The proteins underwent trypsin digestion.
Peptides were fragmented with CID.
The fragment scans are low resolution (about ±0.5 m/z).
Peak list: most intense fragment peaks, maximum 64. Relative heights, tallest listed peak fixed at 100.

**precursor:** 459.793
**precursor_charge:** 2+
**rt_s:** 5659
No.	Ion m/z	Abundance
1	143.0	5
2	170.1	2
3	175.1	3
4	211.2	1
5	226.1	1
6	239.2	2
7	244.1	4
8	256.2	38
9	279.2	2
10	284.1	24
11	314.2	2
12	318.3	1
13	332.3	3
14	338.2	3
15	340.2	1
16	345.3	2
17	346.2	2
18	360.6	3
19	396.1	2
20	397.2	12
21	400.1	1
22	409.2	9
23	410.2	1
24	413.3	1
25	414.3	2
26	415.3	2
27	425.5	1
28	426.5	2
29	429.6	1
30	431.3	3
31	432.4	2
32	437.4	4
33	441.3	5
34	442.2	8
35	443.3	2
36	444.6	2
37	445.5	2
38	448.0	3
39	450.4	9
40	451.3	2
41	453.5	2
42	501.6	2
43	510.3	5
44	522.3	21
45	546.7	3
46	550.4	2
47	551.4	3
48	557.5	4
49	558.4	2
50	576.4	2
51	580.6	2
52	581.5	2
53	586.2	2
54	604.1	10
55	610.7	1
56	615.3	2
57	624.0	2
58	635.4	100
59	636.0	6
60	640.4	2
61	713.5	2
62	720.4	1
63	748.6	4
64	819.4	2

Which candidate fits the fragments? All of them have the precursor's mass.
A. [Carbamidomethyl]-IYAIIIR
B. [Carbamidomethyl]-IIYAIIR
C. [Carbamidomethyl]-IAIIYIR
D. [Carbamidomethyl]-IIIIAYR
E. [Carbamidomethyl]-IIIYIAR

[Carbamidomethyl]-IIIIAYR, candidate D.

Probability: 85%
Annotation: 143.0 = a1, 175.1 = y1, 256.2 = a2, 284.1 = b2, 338.2 = y2, 397.2 = b3, 409.2 = y3, 410.2 = y3 isotope, 450.4 = parent-H2O^2, 510.3 = b4, 522.3 = y4, 581.5 = b5, 635.4 = y5, 748.6 = y6